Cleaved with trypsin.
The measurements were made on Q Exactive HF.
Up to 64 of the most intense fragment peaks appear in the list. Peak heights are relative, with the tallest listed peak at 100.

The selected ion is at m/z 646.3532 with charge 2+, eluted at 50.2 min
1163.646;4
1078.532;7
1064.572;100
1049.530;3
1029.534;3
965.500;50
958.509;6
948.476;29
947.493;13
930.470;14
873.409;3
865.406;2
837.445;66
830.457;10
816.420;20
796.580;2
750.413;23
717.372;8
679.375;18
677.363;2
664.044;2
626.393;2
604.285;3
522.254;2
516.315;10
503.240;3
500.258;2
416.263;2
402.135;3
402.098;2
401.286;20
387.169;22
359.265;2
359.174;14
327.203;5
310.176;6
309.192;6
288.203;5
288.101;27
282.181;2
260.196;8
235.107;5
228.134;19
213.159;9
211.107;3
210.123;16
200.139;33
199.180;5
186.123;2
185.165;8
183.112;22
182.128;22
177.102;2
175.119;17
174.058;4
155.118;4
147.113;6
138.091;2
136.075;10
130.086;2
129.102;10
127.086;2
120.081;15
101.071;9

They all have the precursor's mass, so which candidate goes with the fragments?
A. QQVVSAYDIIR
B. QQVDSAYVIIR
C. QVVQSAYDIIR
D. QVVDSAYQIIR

Selected: C, QVVQSAYDIIR.

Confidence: 99%
Peaks accounted for: y1 at 175.119, y2 at 288.203, y3 at 401.286, y4 at 516.315, y5 at 679.375, y6 at 750.413, y7 at 837.445, y8 at 965.500, y9 at 1064.572, y10 at 1163.646, b2 at 228.134, b3 at 327.203, y8-H2O at 947.493, y8-NH3 at 948.476, b2-H2O at 210.123, b2-NH3 at 211.107, b3-H2O at 309.192, b3-NH3 at 310.176, b8-H2O at 873.409, a1 at 101.071, a2 at 200.139, int AY at 235.107, Imm-Y at 136.075